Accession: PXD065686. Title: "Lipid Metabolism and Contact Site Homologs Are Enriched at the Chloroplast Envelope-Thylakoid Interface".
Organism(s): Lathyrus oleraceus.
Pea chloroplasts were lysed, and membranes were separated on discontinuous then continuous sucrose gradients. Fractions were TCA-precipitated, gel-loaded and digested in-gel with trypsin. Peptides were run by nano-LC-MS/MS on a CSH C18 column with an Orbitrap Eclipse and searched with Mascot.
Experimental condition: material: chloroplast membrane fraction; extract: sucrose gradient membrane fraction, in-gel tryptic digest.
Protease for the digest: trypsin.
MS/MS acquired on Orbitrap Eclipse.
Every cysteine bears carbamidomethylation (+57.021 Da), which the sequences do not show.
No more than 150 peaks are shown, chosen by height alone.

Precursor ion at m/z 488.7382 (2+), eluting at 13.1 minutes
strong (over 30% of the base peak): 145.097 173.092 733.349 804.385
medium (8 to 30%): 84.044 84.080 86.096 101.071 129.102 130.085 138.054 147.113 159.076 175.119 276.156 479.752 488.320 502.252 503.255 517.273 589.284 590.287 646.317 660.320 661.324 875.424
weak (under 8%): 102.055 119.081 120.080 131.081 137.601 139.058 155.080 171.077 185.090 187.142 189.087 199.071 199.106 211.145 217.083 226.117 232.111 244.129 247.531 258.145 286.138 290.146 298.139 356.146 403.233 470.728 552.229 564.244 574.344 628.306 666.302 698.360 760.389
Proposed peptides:
- TAASENIDR - 99%
PTMs: none
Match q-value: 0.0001
Fragment annotation: immonium E-18 84.044, immonium L/I 86.096, immonium E 102.055, int. AS-28 131.081, a_2 145.097, b_2-18 155.080, int. AS 159.076, b_2 173.092, y_1 175.119, int. SE-28 189.087, int. SE-18 199.071, int. SE 217.083, b_3-18 226.117, b_3 244.129, y_2 290.146, y_3 403.233, y_4 517.273, y_5-18 628.306, y_5 646.317, y_6 733.349, y_7 804.385, y_8 875.424